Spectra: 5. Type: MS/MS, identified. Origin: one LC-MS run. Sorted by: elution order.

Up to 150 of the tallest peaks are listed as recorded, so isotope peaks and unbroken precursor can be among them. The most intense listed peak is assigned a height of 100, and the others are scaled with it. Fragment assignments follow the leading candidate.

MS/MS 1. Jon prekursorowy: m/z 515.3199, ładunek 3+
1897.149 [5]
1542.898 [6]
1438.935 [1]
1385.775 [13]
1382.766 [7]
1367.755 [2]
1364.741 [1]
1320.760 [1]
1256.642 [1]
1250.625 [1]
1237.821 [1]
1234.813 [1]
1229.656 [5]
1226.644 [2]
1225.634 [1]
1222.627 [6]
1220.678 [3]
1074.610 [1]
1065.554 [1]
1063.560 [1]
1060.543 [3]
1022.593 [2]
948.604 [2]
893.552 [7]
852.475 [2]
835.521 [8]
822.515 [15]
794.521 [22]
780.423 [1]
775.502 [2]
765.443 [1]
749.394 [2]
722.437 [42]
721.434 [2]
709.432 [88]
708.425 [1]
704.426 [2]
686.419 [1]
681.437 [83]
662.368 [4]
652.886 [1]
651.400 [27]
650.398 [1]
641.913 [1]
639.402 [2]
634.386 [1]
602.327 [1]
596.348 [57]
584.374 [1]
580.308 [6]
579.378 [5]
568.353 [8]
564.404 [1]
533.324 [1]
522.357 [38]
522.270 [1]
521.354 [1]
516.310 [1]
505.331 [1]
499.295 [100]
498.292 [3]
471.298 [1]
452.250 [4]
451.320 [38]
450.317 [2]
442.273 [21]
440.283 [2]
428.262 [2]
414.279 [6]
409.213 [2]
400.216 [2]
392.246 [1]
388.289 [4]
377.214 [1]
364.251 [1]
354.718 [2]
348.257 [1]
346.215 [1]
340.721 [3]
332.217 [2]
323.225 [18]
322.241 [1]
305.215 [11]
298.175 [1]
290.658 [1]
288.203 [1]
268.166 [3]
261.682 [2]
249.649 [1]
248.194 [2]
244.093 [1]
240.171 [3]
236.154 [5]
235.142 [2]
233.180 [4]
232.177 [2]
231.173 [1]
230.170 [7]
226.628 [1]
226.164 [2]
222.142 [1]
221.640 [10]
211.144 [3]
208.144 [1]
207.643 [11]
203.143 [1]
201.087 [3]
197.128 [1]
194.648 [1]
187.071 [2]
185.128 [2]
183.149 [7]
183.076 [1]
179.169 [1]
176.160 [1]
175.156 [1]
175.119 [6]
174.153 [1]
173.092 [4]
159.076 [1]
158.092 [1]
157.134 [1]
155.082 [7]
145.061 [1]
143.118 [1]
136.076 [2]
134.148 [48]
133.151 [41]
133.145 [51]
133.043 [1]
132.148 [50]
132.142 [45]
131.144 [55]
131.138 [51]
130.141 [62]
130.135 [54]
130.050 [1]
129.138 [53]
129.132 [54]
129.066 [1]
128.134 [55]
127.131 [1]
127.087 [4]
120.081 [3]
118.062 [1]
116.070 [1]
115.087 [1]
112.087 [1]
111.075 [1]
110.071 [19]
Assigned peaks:
mz,ion
110.07,imm(H)
111.08,imm(H) 13C
127.09,int(GP-CO)
127.13,reporter ion
128.13,reporter ion
129.13,reporter ion
129.14,reporter ion
130.14,reporter ion
130.14,reporter ion
131.14,reporter ion
131.14,reporter ion
132.14,reporter ion
132.15,reporter ion
133.15,reporter ion
133.15,reporter ion
134.15,reporter ion
155.08,int(GP)
157.13,int(IA-CO)
173.09,int(AE-CO)
183.08,int(AE-H2O)
183.15,int(PL-CO)
185.13,int(IA)
201.09,int(AE)
211.14,int(PL)
221.64,b1^2
222.14,b1^2 13C
226.16,y1^2
261.68,y2^2
268.17,int(GPL)
305.22,whole tag
346.22,b4-H2O^2
414.28,a1
442.27,b1
451.32,y1
471.30,a2
499.30,b2
505.33,y2-NH3
522.36,y2
568.35,a3
596.35,b3
651.40,y3
681.44,a4
704.43,y4-H2O
709.43,b4
722.44,y4
794.52,a5
822.52,b5
835.52,y5
893.55,b6
948.60,y6
1022.59,b7
Match: (tmtpro)-HGPLIAEAK(tmtpro) - near certain, 99%
Chemical formula: C58[13C]14H120N14[15N]4O18
Error: -0.0 ppm
Residues whose order the peaks leave open: none

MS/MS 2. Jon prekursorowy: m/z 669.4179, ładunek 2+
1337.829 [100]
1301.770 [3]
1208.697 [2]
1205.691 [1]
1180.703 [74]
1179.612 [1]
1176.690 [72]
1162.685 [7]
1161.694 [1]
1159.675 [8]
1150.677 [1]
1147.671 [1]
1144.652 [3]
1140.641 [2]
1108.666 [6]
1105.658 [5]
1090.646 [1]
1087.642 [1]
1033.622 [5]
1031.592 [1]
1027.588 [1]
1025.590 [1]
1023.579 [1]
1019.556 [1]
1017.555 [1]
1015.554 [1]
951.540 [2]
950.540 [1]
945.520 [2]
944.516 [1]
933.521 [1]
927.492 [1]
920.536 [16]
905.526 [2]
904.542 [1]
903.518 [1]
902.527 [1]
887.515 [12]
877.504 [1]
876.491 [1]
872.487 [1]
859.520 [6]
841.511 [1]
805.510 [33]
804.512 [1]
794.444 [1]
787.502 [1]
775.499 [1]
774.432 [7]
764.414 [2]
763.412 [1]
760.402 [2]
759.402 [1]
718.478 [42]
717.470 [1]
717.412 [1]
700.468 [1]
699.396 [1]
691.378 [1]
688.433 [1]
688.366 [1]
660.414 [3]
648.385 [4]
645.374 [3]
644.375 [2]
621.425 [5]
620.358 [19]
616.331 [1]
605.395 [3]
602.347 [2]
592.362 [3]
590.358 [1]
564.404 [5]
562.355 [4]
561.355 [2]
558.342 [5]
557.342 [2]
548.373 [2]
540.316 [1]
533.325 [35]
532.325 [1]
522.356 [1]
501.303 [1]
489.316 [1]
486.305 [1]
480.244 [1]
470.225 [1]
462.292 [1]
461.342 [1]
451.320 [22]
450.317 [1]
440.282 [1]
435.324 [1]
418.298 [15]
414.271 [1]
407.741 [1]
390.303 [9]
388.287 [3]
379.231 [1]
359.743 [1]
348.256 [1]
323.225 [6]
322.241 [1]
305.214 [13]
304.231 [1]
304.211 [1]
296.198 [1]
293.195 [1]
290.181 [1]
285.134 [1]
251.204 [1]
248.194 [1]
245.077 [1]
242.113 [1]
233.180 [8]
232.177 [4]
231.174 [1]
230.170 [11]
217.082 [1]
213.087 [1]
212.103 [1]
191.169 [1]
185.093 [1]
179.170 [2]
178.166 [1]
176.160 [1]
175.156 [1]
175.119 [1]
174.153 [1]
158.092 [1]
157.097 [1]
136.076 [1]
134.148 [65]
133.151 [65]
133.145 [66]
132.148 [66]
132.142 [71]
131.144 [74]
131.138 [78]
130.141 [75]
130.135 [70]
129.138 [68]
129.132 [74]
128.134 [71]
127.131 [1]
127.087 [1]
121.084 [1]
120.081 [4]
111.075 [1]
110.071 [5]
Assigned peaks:
mz,ion
127.13,reporter ion
128.13,reporter ion
129.13,reporter ion
129.14,reporter ion
130.14,reporter ion
130.14,reporter ion
131.14,reporter ion
131.14,reporter ion
132.14,reporter ion
132.15,reporter ion
133.15,reporter ion
133.15,reporter ion
134.15,reporter ion
242.11,int(SPG)
305.21,whole tag
359.74,y4^2
390.30,a1
418.30,b1
451.32,y1
533.33,b2
564.40,y2
592.36,a3
602.35,b3-H2O
620.36,b3
621.43,y3
660.41,p-H2O^2
699.40,b4-H2O
700.47,y4-H2O
717.41,b4
718.48,y4
774.43,b5
787.50,y5-H2O
805.51,y5
859.52,a6
887.52,b6
902.53,y6-H2O
903.52,y6-NH3
920.54,y6
1337.83,p
Match: (tmtpro)-IDSPGLK(tmtpro) - near certain, 99%
Chemical formula: C48[13C]14H106N10[15N]4O17
Error: +0.1 ppm
Protein match: Tight junction protein ZO-1 (Tjp1, A0A0G2K2P5)
Residues whose order the peaks leave open: none

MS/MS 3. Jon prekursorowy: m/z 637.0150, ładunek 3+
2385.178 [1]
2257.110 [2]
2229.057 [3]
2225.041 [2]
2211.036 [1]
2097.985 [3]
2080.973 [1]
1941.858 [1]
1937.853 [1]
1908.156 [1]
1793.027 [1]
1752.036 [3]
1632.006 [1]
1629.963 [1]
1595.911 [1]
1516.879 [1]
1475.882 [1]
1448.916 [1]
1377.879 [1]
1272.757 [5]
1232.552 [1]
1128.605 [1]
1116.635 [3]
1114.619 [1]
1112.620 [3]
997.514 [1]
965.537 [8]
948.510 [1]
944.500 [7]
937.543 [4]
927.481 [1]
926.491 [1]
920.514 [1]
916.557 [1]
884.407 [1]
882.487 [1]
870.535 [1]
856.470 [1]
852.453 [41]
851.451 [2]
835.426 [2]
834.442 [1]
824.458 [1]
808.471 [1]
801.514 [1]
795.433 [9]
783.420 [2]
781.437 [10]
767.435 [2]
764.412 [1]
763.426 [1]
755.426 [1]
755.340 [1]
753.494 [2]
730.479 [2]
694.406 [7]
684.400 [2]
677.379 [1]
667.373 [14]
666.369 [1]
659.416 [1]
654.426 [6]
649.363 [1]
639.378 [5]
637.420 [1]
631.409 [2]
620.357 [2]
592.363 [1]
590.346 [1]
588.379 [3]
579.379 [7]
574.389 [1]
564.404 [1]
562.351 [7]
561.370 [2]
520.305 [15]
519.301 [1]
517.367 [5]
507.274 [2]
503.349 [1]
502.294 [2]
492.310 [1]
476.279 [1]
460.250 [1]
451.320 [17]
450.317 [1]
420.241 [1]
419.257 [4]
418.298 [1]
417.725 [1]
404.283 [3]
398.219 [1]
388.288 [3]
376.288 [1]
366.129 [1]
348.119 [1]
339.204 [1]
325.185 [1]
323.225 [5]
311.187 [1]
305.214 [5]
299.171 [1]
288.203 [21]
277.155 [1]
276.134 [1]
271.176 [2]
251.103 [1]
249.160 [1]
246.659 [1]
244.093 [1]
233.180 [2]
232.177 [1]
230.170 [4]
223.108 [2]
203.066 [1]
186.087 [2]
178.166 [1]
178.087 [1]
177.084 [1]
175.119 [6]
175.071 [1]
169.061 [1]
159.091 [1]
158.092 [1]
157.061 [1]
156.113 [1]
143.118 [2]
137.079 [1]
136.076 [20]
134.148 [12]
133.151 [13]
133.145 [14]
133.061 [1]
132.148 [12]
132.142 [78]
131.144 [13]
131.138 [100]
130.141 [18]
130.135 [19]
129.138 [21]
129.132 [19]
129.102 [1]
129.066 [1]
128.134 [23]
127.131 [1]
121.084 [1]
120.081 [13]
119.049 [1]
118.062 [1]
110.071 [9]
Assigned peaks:
mz,ion
120.08,imm(F)
121.08,imm(F) 13C
127.13,reporter ion
128.13,reporter ion
129.13,reporter ion
129.14,reporter ion
130.14,reporter ion
130.14,reporter ion
131.14,reporter ion
131.14,reporter ion
132.14,reporter ion
132.15,reporter ion
133.15,reporter ion
133.15,reporter ion
134.15,reporter ion
136.08,imm(Y)
137.08,imm(Y) 13C
158.09,int(QG-CO)
175.07,int(SD-CO)
186.09,int(QG)
203.07,int(SD)
223.11,int(YS-CO)
244.09,int(DQ)
249.16,int(IY-CO)
251.10,int(YS)
276.13,int(FQ)
277.16,int(IY)
299.17,int(QGI)
305.21,whole tag
348.12,int(YSD-H2O)
366.13,int(YSD)
419.26,b1
451.32,y1
492.31,a2
502.29,b2-H2O
520.31,b2
561.37,y2-H2O
562.35,y2-NH3
579.38,y2
639.38,a3
649.36,b3-H2O
667.37,b3
677.38,y3-NH3
694.41,y3
763.43,y4-H2O
764.41,y4-NH3
767.44,a4
781.44,y4
795.43,b4
824.46,a5
834.44,b5-H2O
835.43,b5-NH3
852.45,b5
926.49,y5-H2O
927.48,y5-NH3
937.54,a6
944.50,y5
948.51,b6-NH3
965.54,b6
1128.61,b7
Match: (tmtpro)-NTFQGIYSDQK(tmtpro) - near certain, 99%
Chemical formula: C73[13C]14H135N17[15N]4O26
Error: -0.3 ppm
Residues whose order the peaks leave open: none

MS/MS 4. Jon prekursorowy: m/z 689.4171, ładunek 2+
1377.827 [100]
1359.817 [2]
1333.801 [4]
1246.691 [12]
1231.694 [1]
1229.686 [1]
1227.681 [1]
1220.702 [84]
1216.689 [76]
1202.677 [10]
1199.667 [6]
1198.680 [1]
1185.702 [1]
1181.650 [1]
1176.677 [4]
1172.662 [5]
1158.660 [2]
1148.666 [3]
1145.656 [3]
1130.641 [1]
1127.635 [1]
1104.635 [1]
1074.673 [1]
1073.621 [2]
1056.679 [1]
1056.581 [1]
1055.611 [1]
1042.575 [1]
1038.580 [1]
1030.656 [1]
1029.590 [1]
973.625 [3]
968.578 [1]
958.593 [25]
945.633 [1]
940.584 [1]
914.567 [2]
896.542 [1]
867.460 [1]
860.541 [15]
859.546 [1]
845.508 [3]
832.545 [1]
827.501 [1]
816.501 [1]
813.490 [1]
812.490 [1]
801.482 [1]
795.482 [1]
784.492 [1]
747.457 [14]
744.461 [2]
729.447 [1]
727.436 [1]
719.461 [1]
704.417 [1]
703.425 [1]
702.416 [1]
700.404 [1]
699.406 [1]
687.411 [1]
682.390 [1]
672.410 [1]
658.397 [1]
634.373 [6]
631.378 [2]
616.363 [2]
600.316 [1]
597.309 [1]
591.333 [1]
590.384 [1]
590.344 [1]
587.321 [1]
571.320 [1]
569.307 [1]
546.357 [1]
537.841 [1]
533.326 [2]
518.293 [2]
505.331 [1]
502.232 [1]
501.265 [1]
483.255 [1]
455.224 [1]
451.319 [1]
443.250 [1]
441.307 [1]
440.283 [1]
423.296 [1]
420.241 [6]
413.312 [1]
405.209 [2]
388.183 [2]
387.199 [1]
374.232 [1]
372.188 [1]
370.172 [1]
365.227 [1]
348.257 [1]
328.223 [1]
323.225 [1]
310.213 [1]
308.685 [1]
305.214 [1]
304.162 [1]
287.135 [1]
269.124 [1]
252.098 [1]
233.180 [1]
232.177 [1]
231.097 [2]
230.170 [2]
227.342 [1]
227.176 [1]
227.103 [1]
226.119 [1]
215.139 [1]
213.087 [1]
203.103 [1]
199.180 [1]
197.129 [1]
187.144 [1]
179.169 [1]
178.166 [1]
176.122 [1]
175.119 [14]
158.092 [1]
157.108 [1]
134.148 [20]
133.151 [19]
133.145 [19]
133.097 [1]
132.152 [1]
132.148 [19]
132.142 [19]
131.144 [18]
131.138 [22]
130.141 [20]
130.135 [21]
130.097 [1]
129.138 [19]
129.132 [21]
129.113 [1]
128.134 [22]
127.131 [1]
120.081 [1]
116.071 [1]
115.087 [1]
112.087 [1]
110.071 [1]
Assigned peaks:
mz,ion
112.09,imm(R-NH3)
127.13,reporter ion
128.13,reporter ion
129.11,imm(R)
129.13,reporter ion
129.14,reporter ion
130.14,reporter ion
130.14,reporter ion
131.14,reporter ion
131.14,reporter ion
132.14,reporter ion
132.15,reporter ion
132.15,reporter ion
133.15,reporter ion
133.15,reporter ion
134.15,reporter ion
157.11,y1-H2O
158.09,y1-NH3
175.12,y1
176.12,y1 13C
287.14,y2-NH3
304.16,y2
305.21,whole tag
310.21,int(LTL-H2O)
328.22,int(LTL)
387.20,y3-H2O
388.18,y3-NH3
405.21,y3
420.24,b1
441.31,int(LTLL)
501.27,y4-NH3
505.33,a2
518.29,y4
533.33,b2
616.36,b3-H2O
631.38,y5
634.37,b3
719.46,a4
727.44,y6-NH3
729.45,b4-H2O
744.46,y6
747.46,b4
827.50,y7-H2O
832.55,a5
845.51,y7
860.54,b5
940.58,y8-H2O
945.63,a6
958.59,y8
973.63,b6
1074.67,b7
1185.70,b8-H2O
1377.83,p
Match: (tmtpro)-DLTLLITER - near certain, 99%
Chemical formula: C55[13C]7H109N13[15N]2O19
Error: -0.2 ppm
Protein match: Proline rich membrane protein (Shisa4, A0MV40)
Residues whose order the peaks leave open: none

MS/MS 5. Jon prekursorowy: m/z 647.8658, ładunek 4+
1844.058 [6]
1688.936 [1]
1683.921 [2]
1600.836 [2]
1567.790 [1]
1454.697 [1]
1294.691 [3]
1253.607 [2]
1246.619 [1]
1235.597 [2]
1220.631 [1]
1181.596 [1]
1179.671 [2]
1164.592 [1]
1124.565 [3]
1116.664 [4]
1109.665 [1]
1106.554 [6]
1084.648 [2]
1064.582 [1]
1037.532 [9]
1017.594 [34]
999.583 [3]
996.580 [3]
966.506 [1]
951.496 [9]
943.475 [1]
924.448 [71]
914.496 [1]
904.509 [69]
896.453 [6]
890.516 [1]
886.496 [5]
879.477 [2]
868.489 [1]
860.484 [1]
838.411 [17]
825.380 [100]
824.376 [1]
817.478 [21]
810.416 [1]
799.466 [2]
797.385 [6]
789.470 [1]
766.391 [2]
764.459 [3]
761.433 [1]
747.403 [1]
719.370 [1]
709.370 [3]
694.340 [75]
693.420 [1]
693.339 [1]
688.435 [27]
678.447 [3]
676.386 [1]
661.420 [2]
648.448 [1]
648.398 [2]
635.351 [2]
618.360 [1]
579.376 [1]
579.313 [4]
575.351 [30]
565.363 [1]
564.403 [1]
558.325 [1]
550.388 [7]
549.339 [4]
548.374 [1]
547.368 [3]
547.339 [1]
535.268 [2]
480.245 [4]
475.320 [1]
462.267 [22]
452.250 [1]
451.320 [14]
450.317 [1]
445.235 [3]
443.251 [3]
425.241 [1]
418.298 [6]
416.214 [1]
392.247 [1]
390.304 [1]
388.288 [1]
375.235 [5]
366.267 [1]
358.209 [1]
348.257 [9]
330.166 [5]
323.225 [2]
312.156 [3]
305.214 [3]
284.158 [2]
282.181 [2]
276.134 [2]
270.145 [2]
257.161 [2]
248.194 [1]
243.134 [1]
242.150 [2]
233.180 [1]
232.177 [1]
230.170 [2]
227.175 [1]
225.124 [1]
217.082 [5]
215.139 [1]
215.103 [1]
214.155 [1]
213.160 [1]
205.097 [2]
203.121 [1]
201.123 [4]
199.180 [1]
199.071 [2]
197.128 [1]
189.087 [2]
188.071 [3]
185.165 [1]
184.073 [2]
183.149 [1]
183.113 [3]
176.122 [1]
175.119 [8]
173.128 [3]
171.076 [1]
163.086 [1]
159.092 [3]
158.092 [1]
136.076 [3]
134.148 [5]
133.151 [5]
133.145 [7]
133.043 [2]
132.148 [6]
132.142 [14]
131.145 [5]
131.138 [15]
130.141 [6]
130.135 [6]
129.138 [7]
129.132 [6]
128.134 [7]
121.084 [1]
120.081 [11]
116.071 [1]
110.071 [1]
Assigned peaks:
mz,ion
120.08,imm(F)
121.08,imm(F) 13C
128.13,reporter ion
129.13,reporter ion
129.14,reporter ion
130.14,reporter ion
130.14,reporter ion
131.14,reporter ion
131.15,reporter ion
132.14,reporter ion
132.15,reporter ion
133.04,imm(C(cam))
133.15,reporter ion
133.15,reporter ion
134.15,reporter ion
305.21,whole tag
390.30,a1
418.30,b1
451.32,y1
549.34,b2
550.39,y2
661.42,y3-NH3
678.45,y3
709.37,b3
810.42,a4
838.41,b4
951.50,b5
996.58,y6
1064.58,b6
1109.67,y7
1220.63,b8-H2O
Match: (tmtpro)-IMC(cam)EILSSLQIGNFQVK(tmtpro) - very likely, 90%
Chemical formula: C103[13C]14H196N24[15N]4O32S2
Error: -0.9 ppm
Protein match: Histidine--tRNA ligase, cytoplasmic (Hars1, Q4QQV4)
Residues whose order the peaks leave open: S7-Q10, G12-F14

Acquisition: The sample originates from Rattus norvegicus. Sample details: material: hippocampus; time: aged (70 weeks old at start); tmt mix: ethanol gavage and water gavage rats; fraction: 6. Digestion protease: trypsin. Instrument of acquisition: Q Exactive HF.